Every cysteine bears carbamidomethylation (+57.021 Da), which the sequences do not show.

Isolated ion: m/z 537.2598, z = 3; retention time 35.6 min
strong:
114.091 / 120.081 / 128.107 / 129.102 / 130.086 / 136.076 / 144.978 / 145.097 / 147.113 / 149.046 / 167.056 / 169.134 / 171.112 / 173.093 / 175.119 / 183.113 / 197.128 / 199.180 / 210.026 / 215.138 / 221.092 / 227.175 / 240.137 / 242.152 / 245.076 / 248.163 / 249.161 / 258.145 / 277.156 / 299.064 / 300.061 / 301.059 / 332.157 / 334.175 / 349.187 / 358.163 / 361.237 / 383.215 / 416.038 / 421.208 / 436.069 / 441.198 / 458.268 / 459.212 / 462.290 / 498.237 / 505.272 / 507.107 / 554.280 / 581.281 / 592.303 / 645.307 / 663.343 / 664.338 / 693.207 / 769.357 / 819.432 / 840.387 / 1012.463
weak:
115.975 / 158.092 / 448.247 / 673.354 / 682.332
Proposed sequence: (ac)-SKYLATASTM(ox)DHAR
Estimated confidence: 0.40
Could also be: something unlisted (prob. 0.60)
Neutral mass: 1608.758 Da
Peak labels:
m/z 175.119: y1
m/z 383.215: y3
m/z 498.237: y4
m/z 258.145: b2
m/z 421.208: b3
m/z 158.092: y1-NH3
m/z 581.281: y5-CH4SO
m/z 769.357: y7-CH4SO
m/z 240.137: b2-H2O
m/z 136.076: Y immonium

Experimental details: The sample was prepared from Mus musculus. Recorded for this sample: material: cerebral cortex; genotype: 14-3-3θ S232A knock-in; sex: male; time: 3 months of age; extract: anti-14-3-3θ immunoprecipitation. Digestion of the proteins employed trypsin. For these measurements the instrument was LTQ Orbitrap Velos and fragmentation was done by HCD.